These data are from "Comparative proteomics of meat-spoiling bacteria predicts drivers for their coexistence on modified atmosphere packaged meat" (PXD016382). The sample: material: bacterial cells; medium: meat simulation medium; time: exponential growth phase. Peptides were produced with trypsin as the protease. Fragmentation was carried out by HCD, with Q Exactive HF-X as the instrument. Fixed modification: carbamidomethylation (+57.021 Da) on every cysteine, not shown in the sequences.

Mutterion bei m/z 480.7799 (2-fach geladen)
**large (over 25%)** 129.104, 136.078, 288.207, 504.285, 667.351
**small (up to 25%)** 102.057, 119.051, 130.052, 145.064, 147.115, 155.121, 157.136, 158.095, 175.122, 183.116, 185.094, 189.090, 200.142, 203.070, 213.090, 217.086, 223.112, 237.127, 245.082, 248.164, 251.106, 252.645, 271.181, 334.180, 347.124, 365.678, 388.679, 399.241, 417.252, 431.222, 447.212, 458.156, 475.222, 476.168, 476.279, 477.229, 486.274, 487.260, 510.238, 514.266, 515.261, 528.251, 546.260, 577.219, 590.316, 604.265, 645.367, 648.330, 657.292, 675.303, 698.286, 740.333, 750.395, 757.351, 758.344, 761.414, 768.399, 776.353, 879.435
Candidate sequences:
* AKLGDIDTK	fairly high, 90%
Calculated monoisotopic mass: 959.5288 Da; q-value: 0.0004; Source protein: Adenine phosphoribosyltransferase (apt, A0A1D2L5C2); Organism: Brochothrix thermosphacta; Neutral mass: 959.545 Da; Stretches of unproven order: A1-K2, G4-D5, I6-D7
Identified fragments: 129.104 y1-H2O; 147.115 y1; 183.116 b2-NH3; 200.142 b2; 248.164 y2; 476.279 y4; 648.330 y6; 761.414 y7
Further peaks fit a co-eluting peptide: AKGSSDETYSELR [z=3] - 175.122 y1; 288.207 y2; 417.252 y3; 504.285 y4; 546.260 b6; 667.351 y5; 675.303 b7; 768.399 y6; 776.353 b8